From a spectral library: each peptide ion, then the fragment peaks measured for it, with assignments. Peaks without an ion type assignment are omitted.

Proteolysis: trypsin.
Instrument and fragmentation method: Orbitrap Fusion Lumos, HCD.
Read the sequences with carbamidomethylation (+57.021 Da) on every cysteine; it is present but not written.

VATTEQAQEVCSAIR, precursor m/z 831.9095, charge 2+
143.118 [269] a2
171.113 [335] b2
175.119 [434] y1
606.306 [613] y5
705.374 [372] y6
834.418 [468] y7
962.477 [795] y8
1033.515 [999] y9
1161.575 [522] y10
1290.619 [300] y11
Probability: 0.99